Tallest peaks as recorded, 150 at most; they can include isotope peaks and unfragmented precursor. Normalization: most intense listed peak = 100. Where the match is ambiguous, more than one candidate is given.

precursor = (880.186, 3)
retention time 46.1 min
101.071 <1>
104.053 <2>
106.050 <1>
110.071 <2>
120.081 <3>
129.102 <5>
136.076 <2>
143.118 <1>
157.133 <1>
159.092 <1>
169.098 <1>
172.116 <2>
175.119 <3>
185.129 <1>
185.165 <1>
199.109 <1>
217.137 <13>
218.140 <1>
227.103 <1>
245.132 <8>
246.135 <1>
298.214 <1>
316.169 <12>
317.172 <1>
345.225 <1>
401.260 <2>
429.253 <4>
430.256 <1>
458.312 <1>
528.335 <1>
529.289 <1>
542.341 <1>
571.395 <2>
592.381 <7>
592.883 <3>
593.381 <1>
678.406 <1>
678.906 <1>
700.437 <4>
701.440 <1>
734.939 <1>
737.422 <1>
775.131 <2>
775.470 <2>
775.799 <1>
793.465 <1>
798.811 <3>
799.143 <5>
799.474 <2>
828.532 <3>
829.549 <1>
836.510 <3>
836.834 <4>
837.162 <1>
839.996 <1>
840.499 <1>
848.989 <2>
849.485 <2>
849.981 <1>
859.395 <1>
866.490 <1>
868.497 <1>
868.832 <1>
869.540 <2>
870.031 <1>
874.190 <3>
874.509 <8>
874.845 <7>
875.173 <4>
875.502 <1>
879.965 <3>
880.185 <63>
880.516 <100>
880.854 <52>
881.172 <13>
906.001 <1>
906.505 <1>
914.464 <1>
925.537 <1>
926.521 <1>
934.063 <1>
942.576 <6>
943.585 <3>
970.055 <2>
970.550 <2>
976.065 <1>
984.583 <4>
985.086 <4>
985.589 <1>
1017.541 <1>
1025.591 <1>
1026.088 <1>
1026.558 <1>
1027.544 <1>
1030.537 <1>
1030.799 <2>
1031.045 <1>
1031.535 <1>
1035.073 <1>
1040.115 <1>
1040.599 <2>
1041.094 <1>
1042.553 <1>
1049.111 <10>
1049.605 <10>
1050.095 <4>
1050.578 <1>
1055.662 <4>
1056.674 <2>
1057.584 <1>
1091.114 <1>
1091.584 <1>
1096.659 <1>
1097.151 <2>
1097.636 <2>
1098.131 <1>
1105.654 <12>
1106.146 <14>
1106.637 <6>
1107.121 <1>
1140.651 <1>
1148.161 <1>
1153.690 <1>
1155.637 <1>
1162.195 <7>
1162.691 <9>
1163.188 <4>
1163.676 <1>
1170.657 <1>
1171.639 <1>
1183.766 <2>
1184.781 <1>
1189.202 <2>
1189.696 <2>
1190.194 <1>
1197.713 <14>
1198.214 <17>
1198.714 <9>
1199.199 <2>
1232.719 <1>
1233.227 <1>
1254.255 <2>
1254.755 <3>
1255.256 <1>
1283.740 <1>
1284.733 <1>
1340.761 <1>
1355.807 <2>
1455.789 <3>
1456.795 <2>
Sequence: MLALLETERILGDKLNKELIGLR
Estimated confidence: 99%
Alternative assignments: -
PTMs: none | Chemical formula: C117H208N32O34S | Explained intensity: 83% | Bonds covered: 21 of 22 | Protein: Capsular exopolysaccharide family (Amuc_1413, B2UKW3) | Residues: 310-332 | Measured neutral mass: 2637.536 Da
Peaks accounted for:
mz,ion
175.119,y1
345.225,y3
458.312,y4
571.395,y5
700.437,y6
828.532,y7
942.576,y8
1055.662,y9
528.335,y9(2+)
1183.766,y10
592.381,y10(2+)
1355.807,y12
678.406,y12(2+)
734.939,y13(2+)
869.540,y15(2+)
934.063,y16(2+)
984.583,y17(2+)
1049.111,y18(2+)
1105.654,y19(2+)
1162.195,y20(2+)
775.131,y20(3+)
1197.713,y21(2+)
798.811,y21(3+)
1254.255,y22(2+)
245.132,b2
316.169,b3
429.253,b4
542.341,b5
1057.584,b9
529.289,b9(2+)
1170.657,b10
1283.740,b11
1340.761,b12
1455.789,b13
848.989,b15(2+)
906.001,b16(2+)
970.055,b17(2+)
1091.114,b19(2+)
1232.719,b22(2+)
925.537,y8-NH3
976.065,y17-NH3(2+)
1040.115,y18-H2O(2+)
1040.599,y18-NH3(2+)
1153.690,y20-NH3(2+)
1189.202,y21-NH3(2+)
217.137,a2
401.260,a4
874.190,p-H2O(3+)
874.509,p-NH3(3+)
880.185,p(3+)
157.133,int. LA-CO
185.129,int. LA
298.214,int. LAL
104.053,immonium M
218.140,a2 iso1
246.135,b2 iso1
317.172,b3 iso1
430.256,b4 iso1
592.883,y10(2+) iso1
593.381,y10(2+) iso2
678.906,y12(2+) iso1
701.440,y6 iso1
775.470,y20(3+) iso1
775.799,y20(3+) iso2
799.143,y21(3+) iso1
799.474,y21(3+) iso2
849.485,b15(2+) iso1
849.981,b15(2+) iso2
874.845,p-NH3(3+) iso1
875.173,p-NH3(3+) iso2
875.502,p-NH3(3+) iso3
880.516,p(3+) iso1
880.854,p(3+) iso2
906.505,b16(2+) iso1
943.585,y8 iso1
970.550,b17(2+) iso1
985.086,y17(2+) iso1
985.589,y17(2+) iso2
1041.094,y18-NH3(2+) iso1
1049.605,y18(2+) iso1
1056.674,y9 iso1
1162.691,y20(2+) iso1
1163.188,y20(2+) iso2
1189.696,y21-NH3(2+) iso1
1190.194,y21-NH3(2+) iso2
1198.214,y21(2+) iso1
1198.714,y21(2+) iso2
1233.227,b22(2+) iso1
1254.755,y22(2+) iso1
1255.256,y22(2+) iso2
1284.733,b11 iso1
1456.795,b13 iso1

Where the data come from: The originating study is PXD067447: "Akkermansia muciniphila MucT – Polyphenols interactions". The sample analysed here came from Akkermansia muciniphila ATCC BAA-835. The sample: strain: MucT (ATCC BAA-835); material: cells; medium: basal medium; treatment: vehicle control; time: 21 h. The protease used was trypsin. How were the spectra acquired? On Orbitrap Exploris 480, using HCD.